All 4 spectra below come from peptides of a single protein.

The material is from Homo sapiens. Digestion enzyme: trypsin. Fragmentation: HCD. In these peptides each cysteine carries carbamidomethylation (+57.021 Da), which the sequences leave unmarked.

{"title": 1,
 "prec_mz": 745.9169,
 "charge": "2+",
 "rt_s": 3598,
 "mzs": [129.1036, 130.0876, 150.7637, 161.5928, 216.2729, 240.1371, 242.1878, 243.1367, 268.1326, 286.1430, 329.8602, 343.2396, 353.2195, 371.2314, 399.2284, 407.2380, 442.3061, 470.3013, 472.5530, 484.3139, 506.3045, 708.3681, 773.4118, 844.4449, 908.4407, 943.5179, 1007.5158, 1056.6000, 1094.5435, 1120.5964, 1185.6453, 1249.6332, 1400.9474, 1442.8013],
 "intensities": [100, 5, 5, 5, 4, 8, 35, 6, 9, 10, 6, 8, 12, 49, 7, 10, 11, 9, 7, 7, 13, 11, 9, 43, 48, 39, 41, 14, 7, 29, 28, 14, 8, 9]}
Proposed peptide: LKEIVAESDVM(ox)LK, 0.99
Fragment annotation: 407.2380 (y3) | 506.3045 (y4) | 708.3681 (y6) | 908.4407 (y8) | 1007.5158 (y9) | 1120.5964 (y10) | 1249.6332 (y11) | 242.1878 (b2) | 371.2314 (b3) | 484.3139 (b4) | 129.1036 (y1-H2O) | 130.0876 (y1-NH3) | 442.3061 (y4-CH4SO) | 773.4118 (y7-CH4SO) | 844.4449 (y8-CH4SO) | 943.5179 (y9-CH4SO) | 1056.6000 (y10-CH4SO) | 1185.6453 (y11-CH4SO) | 353.2195 (b3-H2O) | 343.2396 (a3) | 243.1367 (int. EI) | 470.3013 (int. KEIV)

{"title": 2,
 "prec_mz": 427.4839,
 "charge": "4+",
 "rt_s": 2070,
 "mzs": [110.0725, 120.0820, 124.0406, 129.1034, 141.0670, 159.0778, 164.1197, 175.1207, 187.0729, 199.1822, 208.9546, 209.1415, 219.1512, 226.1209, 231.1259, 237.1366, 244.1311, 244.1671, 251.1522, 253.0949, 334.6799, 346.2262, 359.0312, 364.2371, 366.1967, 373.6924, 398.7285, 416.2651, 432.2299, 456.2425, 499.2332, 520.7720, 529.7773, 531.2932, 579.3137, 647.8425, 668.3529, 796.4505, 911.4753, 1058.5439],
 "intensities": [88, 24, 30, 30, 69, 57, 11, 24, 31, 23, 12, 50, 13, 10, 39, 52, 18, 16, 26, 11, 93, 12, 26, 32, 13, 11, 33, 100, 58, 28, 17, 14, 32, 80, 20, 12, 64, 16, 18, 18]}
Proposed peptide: GELIHVFN(deam)KHDGALR, 0.99
Fragment annotation: 175.1207 (y1) | 416.2651 (y4) | 531.2932 (y5) | 668.3529 (y6) | 334.6799 (y6++) | 1058.5439 (y9) | 529.7773 (y9++) | 579.3137 (y10++) | 647.8425 (y11++) | 432.2299 (y11+++) | 187.0729 (b2) | 398.7285 (b7++) | 911.4753 (b8) | 456.2425 (b8++) | 520.7720 (y9-H2O++) | 159.0778 (a2) | 209.1415 (int. HV-CO) | 237.1366 (int. HV) | 244.1311 (int. N(deam)K) | 251.1522 (int. IH) | 253.0949 (int. HD) | 364.2371 (int. LIH) | 499.2332 (int. HVFN(deam)) | 110.0725 (immonium H) | 120.0820 (immonium F)

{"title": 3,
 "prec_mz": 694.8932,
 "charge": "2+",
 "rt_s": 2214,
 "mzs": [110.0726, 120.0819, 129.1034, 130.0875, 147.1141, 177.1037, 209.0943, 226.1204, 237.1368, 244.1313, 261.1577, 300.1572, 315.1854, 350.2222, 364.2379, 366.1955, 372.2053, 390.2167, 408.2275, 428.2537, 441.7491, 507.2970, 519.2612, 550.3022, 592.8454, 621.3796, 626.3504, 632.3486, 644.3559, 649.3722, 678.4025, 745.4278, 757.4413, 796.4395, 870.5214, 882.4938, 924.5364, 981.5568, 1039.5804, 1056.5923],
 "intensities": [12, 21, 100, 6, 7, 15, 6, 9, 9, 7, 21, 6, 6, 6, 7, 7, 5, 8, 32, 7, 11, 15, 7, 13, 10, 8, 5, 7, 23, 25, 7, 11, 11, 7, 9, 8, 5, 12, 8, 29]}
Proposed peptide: GFKGELIHVFNK, 0.99
Fragment annotation: 147.1141 (y1) | 261.1577 (y2) | 408.2275 (y3) | 507.2970 (y4) | 644.3559 (y5) | 757.4413 (y6) | 870.5214 (y7) | 1056.5923 (y9) | 592.8454 (y10++) | 390.2167 (b4) | 519.2612 (b5) | 632.3486 (b6) | 745.4278 (b7) | 882.4938 (b8) | 441.7491 (b8++) | 981.5568 (b9) | 129.1034 (y1-H2O) | 130.0875 (y1-NH3) | 244.1313 (y2-NH3) | 315.1854 (b3-H2O) | 372.2053 (b4-H2O) | 177.1037 (a2) | 237.1368 (int. HV) | 300.1572 (int. GEL) | 350.2222 (int. IHV) | 364.2379 (int. LIH) | 428.2537 (int. KGEL) | 110.0726 (immonium H) | 120.0819 (immonium F)

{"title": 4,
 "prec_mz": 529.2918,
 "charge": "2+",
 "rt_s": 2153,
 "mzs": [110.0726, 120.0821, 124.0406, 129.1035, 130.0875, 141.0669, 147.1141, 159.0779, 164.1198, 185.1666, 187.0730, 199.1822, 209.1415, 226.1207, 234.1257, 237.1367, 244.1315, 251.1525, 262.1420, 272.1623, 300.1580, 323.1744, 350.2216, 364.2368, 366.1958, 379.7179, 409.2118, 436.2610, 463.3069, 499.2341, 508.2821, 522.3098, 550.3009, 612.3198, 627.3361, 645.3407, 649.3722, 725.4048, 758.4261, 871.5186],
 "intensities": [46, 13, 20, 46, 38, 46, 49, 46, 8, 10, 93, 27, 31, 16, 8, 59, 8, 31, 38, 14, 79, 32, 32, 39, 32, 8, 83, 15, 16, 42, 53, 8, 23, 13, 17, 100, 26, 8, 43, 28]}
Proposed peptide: GELIHVFN(deam)K, 0.99
Fragment annotation: 147.1141 (y1) | 262.1420 (y2) | 409.2118 (y3) | 508.2821 (y4) | 645.3407 (y5) | 323.1744 (y5++) | 758.4261 (y6) | 379.7179 (y6++) | 871.5186 (y7) | 436.2610 (y7++) | 187.0730 (b2) | 300.1580 (b3) | 550.3009 (b5) | 649.3722 (b6) | 129.1035 (y1-H2O) | 130.0875 (y1-NH3) | 244.1315 (y2-H2O) | 159.0779 (a2) | 272.1623 (a3) | 522.3098 (a5) | 209.1415 (int. HV-CO) | 237.1367 (int. HV) | 251.1525 (int. IH) | 350.2216 (int. IHV) | 364.2368 (int. LIH) | 463.3069 (int. LIHV) | 499.2341 (int. HVFN(deam)) | 110.0726 (immonium H) | 120.0821 (immonium F)

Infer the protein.
Cytosolic 5'-nucleotidase 3A (NT5C3A, Q9H0P0).

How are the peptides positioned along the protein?
LKEIVAESDVMLK (170-182), GFKGELIHVFNK (241-252), GELIHVFNK (244-252), GELIHVFNKHDGALR (244-258).

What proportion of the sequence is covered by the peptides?
31 of 336 residues; coverage 9%.